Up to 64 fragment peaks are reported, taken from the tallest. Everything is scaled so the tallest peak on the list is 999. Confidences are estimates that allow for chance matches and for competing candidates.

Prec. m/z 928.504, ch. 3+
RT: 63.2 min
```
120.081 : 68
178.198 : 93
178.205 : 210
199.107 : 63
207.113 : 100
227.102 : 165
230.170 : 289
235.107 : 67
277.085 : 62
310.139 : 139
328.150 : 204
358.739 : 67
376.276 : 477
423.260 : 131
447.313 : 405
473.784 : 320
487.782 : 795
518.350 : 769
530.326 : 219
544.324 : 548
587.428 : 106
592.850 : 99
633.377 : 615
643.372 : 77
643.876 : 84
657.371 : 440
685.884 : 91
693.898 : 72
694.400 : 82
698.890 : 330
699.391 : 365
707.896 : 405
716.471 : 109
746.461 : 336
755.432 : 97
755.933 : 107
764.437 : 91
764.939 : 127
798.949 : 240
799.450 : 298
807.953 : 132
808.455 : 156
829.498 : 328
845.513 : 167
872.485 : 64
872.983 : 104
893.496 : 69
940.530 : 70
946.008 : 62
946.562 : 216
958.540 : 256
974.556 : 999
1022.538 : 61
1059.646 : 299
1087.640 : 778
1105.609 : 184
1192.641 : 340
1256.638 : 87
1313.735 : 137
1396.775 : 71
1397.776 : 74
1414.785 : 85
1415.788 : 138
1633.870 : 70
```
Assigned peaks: 120.081: Imm-F | 199.107: int PE-CO | 207.113: int SF-CO | 227.102: int PE | 230.170: tag ion | 235.107: int SF | 277.085: int EM(+15.99) | 310.139: int PET-H2O | 328.150: int PET | 358.739: b2++ | 376.276: y1 | 423.260: b3++ | 447.313: y2 | 487.782: b4++ | 518.350: y3 | 544.324: b5++ | 587.428: b1 | 592.850: b6++ | 633.377: y4 | 657.371: b7++ | 698.890: b8-H2O++ | 699.391: b8-H2O++ isotope | 707.896: b8++ | 716.471: b2 | 746.461: y5 | 755.432: b9-H2O++ | 755.933: b9-H2O++ isotope | 764.437: b9++ | 764.939: b9++ isotope | 798.949: b10-H2O++ | 799.450: b10-H2O++ isotope | 807.953: b10++ | 808.455: b10++ isotope | 829.498: y6-CH4SO | 845.513: b3 | 872.485: b11-H2O++ | 872.983: b11-H2O++ isotope | 893.496: y6 | 946.008: b12++ | 946.562: a4 | 958.540: y7-CH4SO | 974.556: b4 | 1022.538: y7 | 1059.646: a5 | 1087.640: b5 | 1105.609: y8-CH4SO | 1192.641: y9-CH4SO | 1256.638: y9 | 1313.735: b7 | 1396.775: b8-H2O | 1397.776: b8-H2O isotope | 1414.785: b8 | 1415.788: b8 isotope
Best candidate: (+229.16)-K(+229.16)EEEIPETISFEM(+15.99)LDAAK(+229.16) - 99%
Mods: a TMT 6/10/11-plex tag on the N-terminus, a TMT 6/10/11-plex tag on K1, oxidation on M13 and a TMT 6/10/11-plex tag on K18 | Formula: C115[13C]12H206N23[15N]3O40S | Calculated monoisotopic mass: 2782.4919 Da | Intensity explained: 90% | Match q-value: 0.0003 | Protein: Protein FAM162A (Fam162a, Q9D6U8) | Protein positions: 80-97 | Organism: Mus musculus | Observed mass: 2782.490 Da | Residues whose order the peaks leave open: none

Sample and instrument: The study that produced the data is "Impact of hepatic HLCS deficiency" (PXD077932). The material is from Mus musculus. Experimental condition: run type: fraction series; material: liver; genotype: Hlcs floxed; time: 24 h fasted; tmt mix: eGFP-injected control and iCre-injected Hlcs liver knockout; fraction: 14. Protein digestion was performed with trypsin. The fragmentation method was HCD, and the measurements were made on Orbitrap Fusion Lumos.